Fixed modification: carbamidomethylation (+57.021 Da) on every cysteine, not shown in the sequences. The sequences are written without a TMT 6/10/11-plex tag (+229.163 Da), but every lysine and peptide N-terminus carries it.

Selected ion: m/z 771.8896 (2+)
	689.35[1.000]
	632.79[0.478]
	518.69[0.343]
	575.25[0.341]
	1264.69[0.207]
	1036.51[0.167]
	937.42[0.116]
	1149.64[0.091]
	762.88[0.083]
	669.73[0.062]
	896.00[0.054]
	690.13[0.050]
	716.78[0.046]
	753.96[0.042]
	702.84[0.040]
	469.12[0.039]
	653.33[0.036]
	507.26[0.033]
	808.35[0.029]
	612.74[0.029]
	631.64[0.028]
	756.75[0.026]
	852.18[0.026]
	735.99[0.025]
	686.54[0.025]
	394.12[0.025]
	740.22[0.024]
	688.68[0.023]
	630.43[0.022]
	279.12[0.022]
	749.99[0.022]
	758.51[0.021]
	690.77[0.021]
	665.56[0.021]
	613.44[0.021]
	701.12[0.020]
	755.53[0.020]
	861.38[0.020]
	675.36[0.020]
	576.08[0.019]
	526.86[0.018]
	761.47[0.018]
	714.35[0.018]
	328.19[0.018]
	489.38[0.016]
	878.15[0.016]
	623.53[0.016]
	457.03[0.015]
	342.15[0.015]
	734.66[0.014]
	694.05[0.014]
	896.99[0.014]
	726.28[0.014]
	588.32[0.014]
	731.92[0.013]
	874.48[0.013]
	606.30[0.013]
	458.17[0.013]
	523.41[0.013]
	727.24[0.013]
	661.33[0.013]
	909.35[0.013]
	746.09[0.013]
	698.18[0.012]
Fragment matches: 1264.69 b9 | 1036.51 b7 | 937.42 b6 | 1149.64 b8 | 762.88 prec-H2O(2+) | 507.26 y4 | 808.35 b5 | 394.12 y3 | 279.12 y2
Rank 1: ISSCMEVLDLF
Estimated confidence: 0.90
Other possibilities: none found
Mods: only the fixed ones
Elemental formula: C65[13C]4H112N13[15N]O21S2
Backbone bonds with an ion: 5 of 10
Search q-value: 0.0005
Protein: Fatty acid synthase (Fasn, P12785)
Protein positions: 2082-2092
Neutral mass: 1541.765 Da
Specificity: one end was not made by the enzyme
Order not fixed by the main ion series: I1-M5, L10-F11

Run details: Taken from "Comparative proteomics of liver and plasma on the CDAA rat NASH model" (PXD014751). Sample organism: Rattus norvegicus. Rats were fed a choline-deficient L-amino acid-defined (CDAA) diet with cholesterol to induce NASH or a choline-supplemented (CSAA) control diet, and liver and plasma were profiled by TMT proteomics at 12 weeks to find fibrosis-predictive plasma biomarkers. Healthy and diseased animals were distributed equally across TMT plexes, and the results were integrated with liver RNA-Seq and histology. Sample details: strain: Han Wistar (RjHan:WI); time: 12 weeks on diet; diet: CDAA and CSAA animals mixed in one TMT plex. Proteins were subjected to digestion with trypsin. Fragmentation by CID; spectra measured on Orbitrap Fusion Lumos. The fragment scans are low resolution (about ±0.5 m/z).